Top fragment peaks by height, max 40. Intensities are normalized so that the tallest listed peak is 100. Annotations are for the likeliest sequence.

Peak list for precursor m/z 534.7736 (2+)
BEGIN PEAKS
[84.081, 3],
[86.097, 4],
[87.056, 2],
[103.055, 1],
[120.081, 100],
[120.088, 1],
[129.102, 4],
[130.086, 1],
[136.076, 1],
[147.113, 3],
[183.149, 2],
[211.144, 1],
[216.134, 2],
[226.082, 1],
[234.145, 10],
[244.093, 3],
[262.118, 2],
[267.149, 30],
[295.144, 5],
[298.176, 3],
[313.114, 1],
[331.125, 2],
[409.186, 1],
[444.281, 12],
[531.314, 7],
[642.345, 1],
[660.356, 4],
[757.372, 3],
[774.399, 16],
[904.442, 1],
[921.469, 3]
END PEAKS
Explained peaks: 147.113 is y1+ +K, 234.145 is y2+ +S, 444.281 is y4+ +PI, 531.314 is y5+ +S, 660.356 is y6+ +E, 774.399 is y7+ +N, 921.469 is y8+ +F, 295.144 is b2+ +FF, 409.186 is b3+ +N, 129.102 is y1-H2O+, 130.086 is y1-NH3+, 216.134 is y2-H2O+, 642.345 is y6-H2O+, 757.372 is y7-NH3+, 904.442 is y8-NH3+, 267.149 is a2+, 183.149 is internal-PI-CO, 211.144 is internal-PI, 226.082 is internal-NE-H2O, 244.093 is internal-NE, 262.118 is internal-FN, 298.176 is internal-SPI, 313.114 is internal-NES-H2O, 331.125 is internal-NES, 84.081 is imm. K-NH3, 86.097 is imm. L/I, 87.056 is imm. N, 120.081 is imm. F
Assignment: FFNESPISK
Confidence: 0.99
Modified residues: none | Calculated monoisotopic mass: 1067.5288 Da | Precursor mass error: +3.6 ppm | From protein: Uncharacterized protein (Cthe_1837, A3DGH9) | Precursor neutral mass: 1067.533 Da

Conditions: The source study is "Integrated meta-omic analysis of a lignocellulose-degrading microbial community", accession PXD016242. Digestion of the proteins employed trypsin. How were the spectra acquired? On Q Exactive, using HCD.